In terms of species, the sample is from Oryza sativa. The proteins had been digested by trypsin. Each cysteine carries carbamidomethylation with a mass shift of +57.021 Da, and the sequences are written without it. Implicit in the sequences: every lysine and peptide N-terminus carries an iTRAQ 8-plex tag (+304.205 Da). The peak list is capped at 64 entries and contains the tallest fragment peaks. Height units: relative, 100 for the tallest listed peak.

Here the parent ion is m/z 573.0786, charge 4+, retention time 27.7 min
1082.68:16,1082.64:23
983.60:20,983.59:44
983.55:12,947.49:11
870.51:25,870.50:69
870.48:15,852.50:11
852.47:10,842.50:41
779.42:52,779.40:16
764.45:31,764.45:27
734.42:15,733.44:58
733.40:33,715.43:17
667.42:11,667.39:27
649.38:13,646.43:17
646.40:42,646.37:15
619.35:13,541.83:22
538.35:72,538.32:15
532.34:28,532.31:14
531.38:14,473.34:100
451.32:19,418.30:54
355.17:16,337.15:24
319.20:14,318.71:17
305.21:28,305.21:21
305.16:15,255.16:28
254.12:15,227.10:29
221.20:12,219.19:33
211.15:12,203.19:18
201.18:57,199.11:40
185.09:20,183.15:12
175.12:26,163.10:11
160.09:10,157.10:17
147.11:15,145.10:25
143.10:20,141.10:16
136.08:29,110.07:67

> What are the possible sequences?
LLDSHLVPSSTAPESK [0.99]

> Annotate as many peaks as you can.
538.35 [y(2)]; 870.50 [b(5)]; 110.07 [imm. H]; 733.44 [b(4)]; 418.30 [b(1)]; 983.59 [b(6)]; 646.40 [b(3)]; 842.50 [a(5)]; 667.39 [y(3)]; 764.45 [y(4)]; 1082.64 [b(7)]; 541.83 [b(7)²⁺]; 305.21 [intact tag]; 451.32 [y(1)]; 715.43 [b(4)-H2O]; 531.38 [b(2)]; 649.38 [y(3)-H2O]